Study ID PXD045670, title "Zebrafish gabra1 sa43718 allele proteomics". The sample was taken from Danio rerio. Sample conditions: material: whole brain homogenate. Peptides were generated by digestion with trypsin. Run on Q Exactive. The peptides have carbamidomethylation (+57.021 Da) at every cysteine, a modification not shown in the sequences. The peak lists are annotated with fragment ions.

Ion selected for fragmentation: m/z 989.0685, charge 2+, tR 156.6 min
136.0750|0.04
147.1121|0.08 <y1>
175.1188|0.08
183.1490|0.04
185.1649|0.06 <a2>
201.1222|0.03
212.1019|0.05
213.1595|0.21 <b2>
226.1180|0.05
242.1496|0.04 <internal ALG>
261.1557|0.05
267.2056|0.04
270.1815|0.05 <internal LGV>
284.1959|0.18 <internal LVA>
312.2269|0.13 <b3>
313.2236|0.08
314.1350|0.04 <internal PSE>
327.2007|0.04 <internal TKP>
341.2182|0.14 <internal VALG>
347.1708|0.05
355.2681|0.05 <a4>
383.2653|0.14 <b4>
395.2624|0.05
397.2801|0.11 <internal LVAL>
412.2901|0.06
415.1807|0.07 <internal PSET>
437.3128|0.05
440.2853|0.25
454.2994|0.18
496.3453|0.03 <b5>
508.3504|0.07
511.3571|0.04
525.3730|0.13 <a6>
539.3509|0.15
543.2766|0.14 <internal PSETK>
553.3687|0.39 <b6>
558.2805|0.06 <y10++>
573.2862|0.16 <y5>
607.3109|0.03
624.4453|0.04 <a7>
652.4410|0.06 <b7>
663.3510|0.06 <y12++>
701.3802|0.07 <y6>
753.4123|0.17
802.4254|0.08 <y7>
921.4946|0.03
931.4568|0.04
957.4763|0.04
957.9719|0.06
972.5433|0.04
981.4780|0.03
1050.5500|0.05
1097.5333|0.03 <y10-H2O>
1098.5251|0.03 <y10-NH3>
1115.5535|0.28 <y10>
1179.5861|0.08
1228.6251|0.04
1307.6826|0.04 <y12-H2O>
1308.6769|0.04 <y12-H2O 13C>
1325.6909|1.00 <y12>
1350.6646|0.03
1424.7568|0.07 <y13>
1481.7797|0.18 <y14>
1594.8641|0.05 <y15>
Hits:
1. VLVALGVPLPSETKPAEEK | 99%
Calculated mass: 1976.1194 Da; Mass error: +1.5 ppm; Matched intensity: 68%; Bond coverage: 11 of 18; Protein: Interleukin enhancer-binding factor 3a (ilf3a, F1QZW7); Protein positions: 518-536; Organism: Danio rerio; Precursor neutral mass: 1976.122 Da